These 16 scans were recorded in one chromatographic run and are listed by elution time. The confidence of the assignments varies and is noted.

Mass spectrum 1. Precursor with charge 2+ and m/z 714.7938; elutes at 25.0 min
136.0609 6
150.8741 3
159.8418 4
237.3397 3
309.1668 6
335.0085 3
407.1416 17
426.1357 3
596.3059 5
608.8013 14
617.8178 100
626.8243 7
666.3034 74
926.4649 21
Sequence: S[Phospho]S[Phospho]LGEAKQSSFK - 45%
Precursor neutral mass: 1427.573 Da
Marked peaks: 335.0085 (b2+), 596.3059 (y5+)

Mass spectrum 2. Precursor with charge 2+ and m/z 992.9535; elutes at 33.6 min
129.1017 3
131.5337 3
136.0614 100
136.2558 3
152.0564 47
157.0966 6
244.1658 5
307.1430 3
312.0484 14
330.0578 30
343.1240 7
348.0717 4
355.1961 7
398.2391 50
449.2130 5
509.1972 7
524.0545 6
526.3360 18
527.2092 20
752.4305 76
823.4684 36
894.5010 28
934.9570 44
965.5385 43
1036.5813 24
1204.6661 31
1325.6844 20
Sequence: [Gln->pyro-Glu]-QSSGPSSS[Phospho]PAAAAAPEKPGPK - 70%; [Gln->pyro-Glu]-QSSGPSS[Phospho]SPAAAAAPEKPGPK - 15%; [Gln->pyro-Glu]-QSSGPS[Phospho]SSPAAAAAPEKPGPK - 10%
Localization is not certain.
Precursor neutral mass: 1983.892 Da
Marked peaks (top candidate): 129.1017 (y1-H2O+), 244.1658 (y2+), 343.1240 (b4+), 355.1961 (internal-PEK), 398.2391 (y4+), 509.1972 (b6-H2O+), 526.3360 (y5+), 527.2092 (b6+), 752.4305 (y7+), 823.4684 (y8+), 894.5010 (y9+), 965.5385 (y10+), 1036.5813 (y11+), 1204.6661 (y13+)

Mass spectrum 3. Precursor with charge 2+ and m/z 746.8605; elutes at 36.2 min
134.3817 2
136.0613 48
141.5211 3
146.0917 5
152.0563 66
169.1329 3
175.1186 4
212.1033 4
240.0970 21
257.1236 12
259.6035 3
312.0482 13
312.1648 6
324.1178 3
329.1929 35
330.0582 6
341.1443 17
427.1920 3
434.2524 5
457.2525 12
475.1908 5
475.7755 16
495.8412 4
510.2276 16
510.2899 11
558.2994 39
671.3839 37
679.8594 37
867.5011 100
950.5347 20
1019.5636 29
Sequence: QQTST[Phospho]PVLTQPGR - 98%
Precursor mass error: -1.2 ppm
Precursor neutral mass: 1491.706 Da
Marked peaks: 175.1186 (y1+), 240.0970 (b2-NH3+), 257.1236 (b2+), 312.1648 (y3-NH3+), 329.1929 (y3+), 341.1443 (b3-NH3+), 427.1920 (b4-H2O+), 434.2524 (y8++), 457.2525 (y4+), 475.7755 (y9-H3PO4++), 558.2994 (y5+), 671.3839 (y6+), 867.5011 (y8+), 950.5347 (y9-H3PO4+)

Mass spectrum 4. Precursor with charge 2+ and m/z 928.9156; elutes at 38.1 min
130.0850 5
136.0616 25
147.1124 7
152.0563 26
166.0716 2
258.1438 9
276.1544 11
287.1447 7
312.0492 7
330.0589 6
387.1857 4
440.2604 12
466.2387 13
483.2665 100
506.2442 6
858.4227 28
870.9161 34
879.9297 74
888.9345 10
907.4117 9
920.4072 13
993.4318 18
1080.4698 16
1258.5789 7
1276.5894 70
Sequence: unassigned
Precursor neutral mass: 1855.817 Da

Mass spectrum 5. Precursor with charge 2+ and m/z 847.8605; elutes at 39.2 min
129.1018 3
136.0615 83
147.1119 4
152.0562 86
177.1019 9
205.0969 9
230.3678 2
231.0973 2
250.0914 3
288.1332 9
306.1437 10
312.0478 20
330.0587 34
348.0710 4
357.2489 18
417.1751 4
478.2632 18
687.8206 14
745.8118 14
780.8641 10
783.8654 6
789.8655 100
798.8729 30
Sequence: GFTEC[Carbamidomethyl]EMTKSS[Phospho]PLK - 65%; GFTEC[Carbamidomethyl]EMTKS[Phospho]SPLK - 15%; GFTEC[Carbamidomethyl]EMT[Phospho]KSSPLK - 10%
Localization is not certain.
Precursor neutral mass: 1693.706 Da
Marked peaks (top candidate): 129.1018 (y1-H2O+), 147.1119 (y1+), 177.1019 (a2+), 205.0969 (b2+), 288.1332 (b3-H2O+), 306.1437 (b3+), 357.2489 (y3+), 417.1751 (b4-H2O+), 745.8118 (y12++), 798.8729 (p-H3PO4++)

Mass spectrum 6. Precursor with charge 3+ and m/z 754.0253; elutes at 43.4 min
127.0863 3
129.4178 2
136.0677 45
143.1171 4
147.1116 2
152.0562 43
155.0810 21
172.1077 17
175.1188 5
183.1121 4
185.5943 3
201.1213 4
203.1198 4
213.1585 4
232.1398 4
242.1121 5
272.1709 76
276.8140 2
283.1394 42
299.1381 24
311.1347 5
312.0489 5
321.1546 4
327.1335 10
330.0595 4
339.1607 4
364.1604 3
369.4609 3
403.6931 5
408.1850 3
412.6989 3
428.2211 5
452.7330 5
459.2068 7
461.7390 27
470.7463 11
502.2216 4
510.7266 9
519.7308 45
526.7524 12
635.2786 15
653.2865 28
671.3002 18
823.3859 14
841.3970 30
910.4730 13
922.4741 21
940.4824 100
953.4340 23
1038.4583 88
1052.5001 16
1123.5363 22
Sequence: VAPGPSSGSTPGQVPGSSALSS[Phospho]PR - 75%; VAPGPSSGSTPGQVPGSSALS[Phospho]SPR - 10%
Localization is not certain.
Precursor neutral mass: 2259.054 Da
Marked peaks (top candidate): 127.0863 (internal-PG-CO), 143.1171 (a2+), 155.0810 (internal-PG), 175.1188 (y1+), 183.1121 (internal-LS-H2O), 201.1213 (internal-LS), 242.1121 (internal-GPS), 272.1709 (y2+), 283.1394 (internal-PGQ), 428.2211 (y4-H3PO4+), 470.7463 (y10-H3PO4++), 510.7266 (y10-H2O++), 519.7308 (y10++), 653.2865 (y13-NH3++), 823.3859 (b10-H2O+), 841.3970 (b10+), 940.4824 (y10-H3PO4+), 1038.4583 (y10+), 1123.5363 (b13+)

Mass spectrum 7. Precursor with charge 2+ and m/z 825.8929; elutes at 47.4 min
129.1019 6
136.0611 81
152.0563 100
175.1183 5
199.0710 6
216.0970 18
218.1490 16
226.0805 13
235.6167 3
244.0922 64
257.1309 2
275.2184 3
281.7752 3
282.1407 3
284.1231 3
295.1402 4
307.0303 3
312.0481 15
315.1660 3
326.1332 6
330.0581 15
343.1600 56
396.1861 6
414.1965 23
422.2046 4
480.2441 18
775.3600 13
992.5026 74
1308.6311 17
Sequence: not identified
Precursor neutral mass: 1649.771 Da

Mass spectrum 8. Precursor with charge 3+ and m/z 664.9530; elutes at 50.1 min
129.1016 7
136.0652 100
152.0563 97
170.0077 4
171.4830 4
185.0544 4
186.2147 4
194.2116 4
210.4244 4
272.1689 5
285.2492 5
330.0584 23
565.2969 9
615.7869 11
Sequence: KC[Carbamidomethyl]PAPSFSWT[Phospho]GAALS[Phospho]PR - 20%; KC[Carbamidomethyl]PAPSFS[Phospho]WTGAALS[Phospho]PR - 20%; KC[Carbamidomethyl]PAPS[Phospho]FSWTGAALS[Phospho]PR - 10%; KC[Carbamidomethyl]PAPSFS[Phospho]WT[Phospho]GAALSPR - 5%
Localization is not certain.
Precursor neutral mass: 1991.837 Da
Marked peaks (top candidate): 136.0652 (b2-H2O++), 272.1689 (y2+)

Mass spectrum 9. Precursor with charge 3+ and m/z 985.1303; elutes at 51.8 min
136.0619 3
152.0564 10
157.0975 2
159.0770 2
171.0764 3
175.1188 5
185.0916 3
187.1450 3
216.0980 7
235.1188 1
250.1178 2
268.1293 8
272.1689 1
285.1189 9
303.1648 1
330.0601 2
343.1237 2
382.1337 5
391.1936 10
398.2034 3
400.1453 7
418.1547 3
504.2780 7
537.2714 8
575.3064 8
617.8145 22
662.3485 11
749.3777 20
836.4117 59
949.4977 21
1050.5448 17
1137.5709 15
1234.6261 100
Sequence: SQS[Phospho]LPHSATVTLGGTSDPSTLSSSALSER - 25%; SQSLPHS[Phospho]ATVTLGGTSDPSTLSSSALSER - 20%; SQSLPHSATVT[Phospho]LGGTSDPSTLSSSALSER - 15%; SQSLPHSAT[Phospho]VTLGGTSDPSTLSSSALSER - 15%
Localization is not certain.
Precursor neutral mass: 2952.369 Da
Marked peaks (top candidate): 157.0975 (internal-PS-CO), 159.0770 (internal-SA), 175.1188 (y1+), 185.0916 (internal-PS), 216.0980 (b2+), 235.1188 (internal-PH), 285.1189 (b3-H3PO4+), 391.1936 (y3+), 398.2034 (b4-H3PO4+), 504.2780 (y4+), 617.8145 (y12++), 662.3485 (y6+), 749.3777 (y7+), 836.4117 (y8+), 949.4977 (y9+), 1050.5448 (y10+), 1137.5709 (y11+), 1234.6261 (y12+)

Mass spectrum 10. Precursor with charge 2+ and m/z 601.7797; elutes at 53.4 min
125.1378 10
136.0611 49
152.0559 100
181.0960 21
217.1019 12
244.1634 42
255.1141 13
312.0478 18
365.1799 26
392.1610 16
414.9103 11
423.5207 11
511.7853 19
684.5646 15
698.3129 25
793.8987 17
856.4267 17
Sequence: M[Oxidation]PFLSISS[Phospho]PK - 65%; M[Oxidation]PFLSIS[Phospho]SPK - 15%; M[Oxidation]PFLS[Phospho]ISSPK - 10%
Localization is not certain.
Precursor neutral mass: 1201.545 Da
Marked peaks (top candidate): 181.0960 (b2-CH4SO+), 217.1019 (a2+), 244.1634 (y2+), 392.1610 (b3+), 698.3129 (y6+)

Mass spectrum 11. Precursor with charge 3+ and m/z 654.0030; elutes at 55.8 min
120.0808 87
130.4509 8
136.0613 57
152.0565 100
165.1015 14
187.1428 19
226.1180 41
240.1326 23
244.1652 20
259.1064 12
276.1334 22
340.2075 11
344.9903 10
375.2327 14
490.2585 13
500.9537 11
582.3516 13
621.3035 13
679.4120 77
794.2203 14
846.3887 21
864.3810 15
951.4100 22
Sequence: FQSPQIQATIS[Phospho]PPLQPK - 60%; FQS[Phospho]PQIQATISPPLQPK - 15%; FQSPQIQAT[Phospho]ISPPLQPK - 15%
Localization is not certain.
Precursor neutral mass: 1958.987 Da
Marked peaks (top candidate): 120.0808 (imm F), 244.1652 (y2+), 259.1064 (b2-NH3+), 276.1334 (b2+), 340.2075 (y6++), 582.3516 (y5+), 679.4120 (y6+)

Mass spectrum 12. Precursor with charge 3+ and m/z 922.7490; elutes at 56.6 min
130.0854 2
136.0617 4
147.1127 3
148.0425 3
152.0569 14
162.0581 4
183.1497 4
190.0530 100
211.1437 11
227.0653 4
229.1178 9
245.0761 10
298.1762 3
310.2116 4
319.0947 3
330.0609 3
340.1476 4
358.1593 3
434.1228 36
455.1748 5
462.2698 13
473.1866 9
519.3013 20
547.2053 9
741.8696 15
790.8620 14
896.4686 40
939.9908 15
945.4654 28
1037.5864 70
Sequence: [Acetyl]-M[Oxidation]EDLDQSPLVSSSDS[Phospho]PPRPQPAFK - 45%; [Acetyl]-M[Oxidation]EDLDQSPLVSS[Phospho]SDSPPRPQPAFK - 15%; [Acetyl]-M[Oxidation]EDLDQSPLVSSS[Phospho]DSPPRPQPAFK - 15%; [Acetyl]-M[Oxidation]EDLDQSPLVS[Phospho]SSDSPPRPQPAFK - 15%
Localization is not certain.
Precursor neutral mass: 2765.225 Da
Marked peaks (top candidate): 130.0854 (y1-NH3+), 147.1127 (y1+), 162.0581 (a1+), 183.1497 (internal-PL-CO), 190.0530 (b1+), 211.1437 (internal-PL), 227.0653 (internal-ED-H2O), 229.1178 (internal-DL), 245.0761 (internal-ED), 298.1762 (internal-SPL), 310.2116 (internal-PLV), 319.0947 (b2+), 340.1476 (internal-EDL-H2O), 358.1593 (internal-EDL), 434.1228 (b3+), 462.2698 (y4+), 473.1866 (internal-EDLD), 519.3013 (y9++), 547.2053 (b4+), 741.8696 (y14-H3PO4++), 790.8620 (y14++), 896.4686 (y17-H3PO4++), 939.9908 (y18-H3PO4++), 945.4654 (y17++), 1037.5864 (y9+)

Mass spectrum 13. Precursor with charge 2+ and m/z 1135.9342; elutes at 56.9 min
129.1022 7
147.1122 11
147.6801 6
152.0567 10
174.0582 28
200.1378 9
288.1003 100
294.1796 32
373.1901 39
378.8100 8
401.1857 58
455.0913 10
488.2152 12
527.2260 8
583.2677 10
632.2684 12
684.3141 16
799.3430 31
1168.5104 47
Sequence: [Acetyl]-MNISGSSC[Carbamidomethyl]GS[Phospho]PNSADTSSDFK - 65%; [Acetyl]-MNISGSS[Phospho]C[Carbamidomethyl]GSPNSADTSSDFK - 25%
Localization is not certain.
Precursor neutral mass: 2269.854 Da
Marked peaks (top candidate): 129.1022 (y1-H2O+), 147.1122 (y1+), 174.0582 (b1+), 288.1003 (b2+), 294.1796 (y2+), 373.1901 (a3+), 401.1857 (b3+), 488.2152 (b4+), 527.2260 (b5-H2O+), 583.2677 (y5+), 632.2684 (b6+), 684.3141 (y6+), 799.3430 (y7+), 1168.5104 (y11+)

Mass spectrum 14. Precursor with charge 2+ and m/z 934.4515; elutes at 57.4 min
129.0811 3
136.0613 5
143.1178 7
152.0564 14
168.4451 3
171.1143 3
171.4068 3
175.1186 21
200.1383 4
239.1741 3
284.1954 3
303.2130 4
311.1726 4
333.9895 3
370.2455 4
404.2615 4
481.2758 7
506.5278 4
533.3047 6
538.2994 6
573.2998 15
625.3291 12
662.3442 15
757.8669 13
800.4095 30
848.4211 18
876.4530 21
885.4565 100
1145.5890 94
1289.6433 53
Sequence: GLLS[Phospho]QGSPLSWEETKR - 90%; GLLSQGS[Phospho]PLSWEETKR - 5%
Localization is not certain.
Precursor mass error: +0.4 ppm
Precursor neutral mass: 1866.888 Da
Marked peaks (top candidate): 143.1178 (a2+), 171.1143 (b2+), 175.1186 (y1+), 284.1954 (b3+), 303.2130 (y2+), 404.2615 (y3+), 481.2758 (b5-H3PO4+), 533.3047 (y4+), 538.2994 (b6-H3PO4+), 573.2998 (y9++), 625.3291 (b7-H3PO4+), 662.3442 (y5+), 800.4095 (y14-H3PO4++), 848.4211 (y6+), 885.4565 (p-H3PO4++), 1145.5890 (y9+), 1289.6433 (y11+)

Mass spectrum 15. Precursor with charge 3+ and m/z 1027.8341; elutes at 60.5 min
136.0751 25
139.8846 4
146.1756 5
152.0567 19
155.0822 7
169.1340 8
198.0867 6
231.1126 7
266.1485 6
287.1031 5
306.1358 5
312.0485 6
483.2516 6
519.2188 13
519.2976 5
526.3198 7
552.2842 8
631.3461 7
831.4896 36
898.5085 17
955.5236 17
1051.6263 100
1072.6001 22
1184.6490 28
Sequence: no peptide assigned
Precursor neutral mass: 3080.480 Da

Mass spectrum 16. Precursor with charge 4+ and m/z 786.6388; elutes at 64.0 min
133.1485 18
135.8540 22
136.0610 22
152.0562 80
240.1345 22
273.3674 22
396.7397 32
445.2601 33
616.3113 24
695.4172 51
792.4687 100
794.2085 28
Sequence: LS[Phospho]GINEIPRPFS[Phospho]PPVTSNTSPPPAAPLAR - 15%; LSGINEIPRPFS[Phospho]PPVTSNTS[Phospho]PPPAAPLAR - 10%; LS[Phospho]GINEIPRPFSPPVTSNTS[Phospho]PPPAAPLAR - 10%
Localization is not certain.
Precursor neutral mass: 3142.526 Da
Marked peaks (top candidate): 240.1345 (b3-H3PO4+), 396.7397 (y8++), 445.2601 (y9++), 695.4172 (y7+), 792.4687 (y8+)

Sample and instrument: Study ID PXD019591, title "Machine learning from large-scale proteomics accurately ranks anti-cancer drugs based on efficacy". Material from Homo sapiens was analysed. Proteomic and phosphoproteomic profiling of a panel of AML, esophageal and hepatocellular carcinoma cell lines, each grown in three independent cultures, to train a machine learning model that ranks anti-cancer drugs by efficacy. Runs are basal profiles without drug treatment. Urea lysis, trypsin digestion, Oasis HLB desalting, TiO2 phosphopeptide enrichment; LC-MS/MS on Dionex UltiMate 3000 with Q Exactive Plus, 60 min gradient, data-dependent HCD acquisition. Sample conditions: material: cancer cell line. Proteolysis was carried out with trypsin. Mass spectrometer: Q Exactive Plus.